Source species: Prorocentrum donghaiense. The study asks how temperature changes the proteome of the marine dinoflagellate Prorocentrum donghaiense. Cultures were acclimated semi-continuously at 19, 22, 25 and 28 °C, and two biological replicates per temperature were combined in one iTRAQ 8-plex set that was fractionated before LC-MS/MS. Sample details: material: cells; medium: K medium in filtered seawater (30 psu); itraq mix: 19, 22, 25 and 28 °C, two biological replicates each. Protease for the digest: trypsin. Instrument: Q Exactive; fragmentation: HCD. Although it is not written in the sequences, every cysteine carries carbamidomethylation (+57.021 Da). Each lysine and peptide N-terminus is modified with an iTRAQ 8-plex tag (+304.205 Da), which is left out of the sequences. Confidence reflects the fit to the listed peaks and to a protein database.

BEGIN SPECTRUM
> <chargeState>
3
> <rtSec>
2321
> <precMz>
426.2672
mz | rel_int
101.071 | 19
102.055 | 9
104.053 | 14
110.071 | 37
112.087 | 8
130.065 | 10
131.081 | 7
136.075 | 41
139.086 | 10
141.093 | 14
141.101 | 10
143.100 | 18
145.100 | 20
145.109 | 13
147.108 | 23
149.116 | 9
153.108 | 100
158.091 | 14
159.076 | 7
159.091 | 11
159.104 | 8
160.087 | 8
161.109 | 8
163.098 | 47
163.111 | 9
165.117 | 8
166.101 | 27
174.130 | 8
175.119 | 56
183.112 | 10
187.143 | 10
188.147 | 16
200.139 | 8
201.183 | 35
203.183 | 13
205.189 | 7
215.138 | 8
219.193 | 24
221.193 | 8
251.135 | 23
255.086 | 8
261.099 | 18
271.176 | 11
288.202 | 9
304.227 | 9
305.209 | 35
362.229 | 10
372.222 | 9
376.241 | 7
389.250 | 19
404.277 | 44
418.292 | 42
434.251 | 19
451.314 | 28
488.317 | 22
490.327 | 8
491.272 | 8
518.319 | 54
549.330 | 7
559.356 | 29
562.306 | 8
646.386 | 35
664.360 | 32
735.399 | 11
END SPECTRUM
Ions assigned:
175.119	y1
518.319	b2
404.277	b1
646.386	y6
559.356	y5
488.317	y4
389.250	y3
158.091	y1-NH3
271.176	y2-NH3
288.202	y2
372.222	y3-NH3
490.327	a2
112.087	imm(R-NH3)
Best match: VNLSAVTLR
Estimated probability: 99%
Molecular formula: C49[13C]7H101N16[15N]O16
Monoisotopic mass: 1275.7817 Da
Precursor error: -1.5 ppm
Share of listed intensity explained: 26%
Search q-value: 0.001
From protein: PITH domain-containing protein (PCOR1329_LOCUS70899, A0ABN9WX23)
Residues the ladder does not order: none